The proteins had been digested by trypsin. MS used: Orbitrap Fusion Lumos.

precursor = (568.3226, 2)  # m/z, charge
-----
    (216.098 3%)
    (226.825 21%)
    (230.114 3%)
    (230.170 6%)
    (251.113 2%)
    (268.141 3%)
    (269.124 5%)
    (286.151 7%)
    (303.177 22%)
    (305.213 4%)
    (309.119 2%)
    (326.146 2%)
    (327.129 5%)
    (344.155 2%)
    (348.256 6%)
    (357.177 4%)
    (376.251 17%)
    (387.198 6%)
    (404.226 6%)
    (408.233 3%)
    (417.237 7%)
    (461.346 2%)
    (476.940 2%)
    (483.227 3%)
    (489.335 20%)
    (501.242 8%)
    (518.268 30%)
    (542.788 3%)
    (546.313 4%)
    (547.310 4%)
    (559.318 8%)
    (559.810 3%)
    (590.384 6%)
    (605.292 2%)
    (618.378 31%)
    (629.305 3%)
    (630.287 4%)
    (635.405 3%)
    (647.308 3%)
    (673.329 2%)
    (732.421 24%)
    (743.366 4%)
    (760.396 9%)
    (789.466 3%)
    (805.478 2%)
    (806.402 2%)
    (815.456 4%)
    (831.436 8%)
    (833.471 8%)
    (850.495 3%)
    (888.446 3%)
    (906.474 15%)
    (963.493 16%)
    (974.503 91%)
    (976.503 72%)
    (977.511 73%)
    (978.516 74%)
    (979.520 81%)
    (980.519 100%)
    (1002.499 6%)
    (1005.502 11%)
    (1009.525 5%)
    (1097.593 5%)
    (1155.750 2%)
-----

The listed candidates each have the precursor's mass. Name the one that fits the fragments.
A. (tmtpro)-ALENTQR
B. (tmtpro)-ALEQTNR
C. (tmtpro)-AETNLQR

A fits best. The number of matched b and y ions is 10 for A, 6 for B and 4 for C.

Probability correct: 0.99
Explained peaks:
286.151 → y2-NH3
303.177 → y2
305.213 → cleaved tag
326.146 → internal-NTQ-H2O
344.155 → internal-NTQ
348.256 → a1
357.177 → internal-LEN
376.251 → b1
387.198 → y3-NH3
404.226 → y3
489.335 → b2
501.242 → y4-NH3
518.268 → y4
559.318 → parent-H2O^2
559.810 → parent-NH3^2
590.384 → a3
618.378 → b3
629.305 → y5-H2O
630.287 → y5-NH3
647.308 → y5
732.421 → b4
743.366 → y6-NH3
760.396 → y6
805.478 → a5
815.456 → b5-H2O
833.471 → b5